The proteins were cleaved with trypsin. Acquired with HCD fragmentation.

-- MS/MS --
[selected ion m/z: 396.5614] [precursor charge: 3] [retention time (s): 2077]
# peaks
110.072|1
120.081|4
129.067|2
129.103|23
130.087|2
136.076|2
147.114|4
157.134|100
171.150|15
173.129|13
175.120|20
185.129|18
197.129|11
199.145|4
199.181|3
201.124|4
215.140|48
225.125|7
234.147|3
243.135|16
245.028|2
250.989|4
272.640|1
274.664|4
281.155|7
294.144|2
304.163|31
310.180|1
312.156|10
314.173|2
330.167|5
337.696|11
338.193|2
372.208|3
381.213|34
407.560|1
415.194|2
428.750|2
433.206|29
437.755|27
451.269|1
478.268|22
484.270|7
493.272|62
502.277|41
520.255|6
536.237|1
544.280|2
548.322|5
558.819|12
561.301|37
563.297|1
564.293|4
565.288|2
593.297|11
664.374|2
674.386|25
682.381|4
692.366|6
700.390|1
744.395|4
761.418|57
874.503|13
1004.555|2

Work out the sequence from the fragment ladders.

Precursor m/z 396.5614 at 3+ works out to 1186.662 Da neutral mass.

Beginning at water plus a proton (19.018), read the y ions from the C-terminus:
y1 175.120: +156.102 = R
y2 304.163: +129.043 = possibly E
y3 433.206: +129.043 = E
y4 561.301: +128.095 = K
y5 674.386: +113.085 = L/I
y6 761.418: +87.032 = S
y7 874.503: +113.085 = L/I
What is left from the last y ion to MH+: 313.17 = an open gap

b series | from N-terminus | start H+ (1.007):
b2 185.129: +184.122 = maybe A + L/I; order not shown
b3 314.173: +129.044 = E

Reading, N- to C-terminus: (184.122 Da)ELSLKE(129.043 Da)R (unresolved stretches are given as masses). L stands for leucine or isoleucine, which have the same mass.

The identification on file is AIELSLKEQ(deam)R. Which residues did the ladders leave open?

The gap of 184.122 is AI, calculated 184.121.
The gap of 129.043 is Q(deam), calculated 129.043.
Whole peptide: calculated 1186.656 Da, measured 1186.662.

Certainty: very strong, 99%
Identified fragments: 157.13 a2, 173.13 int(LS-CO), 175.12 y1, 185.13 b2, 201.12 int(LS), 215.14 int(IE-CO), 225.13 int(IE-H2O), 243.14 int(IE), 272.64 y4-NH3²⁺, 281.16 y4²⁺, 304.16 y2, 312.16 int(ELS-H2O), 314.17 b3, 330.17 int(ELS), 337.70 y5²⁺, 372.21 y6-H2O²⁺, 381.21 y6²⁺, 415.19 y3-H2O, 428.75 y7-H2O²⁺, 433.21 y3, 437.76 y7²⁺, 493.27 y8-H2O²⁺, 502.28 y8²⁺, 544.28 y4-NH3, 558.82 y9²⁺, 561.30 y4, 674.39 y5, 744.40 y6-NH3, 761.42 y6, 874.50 y7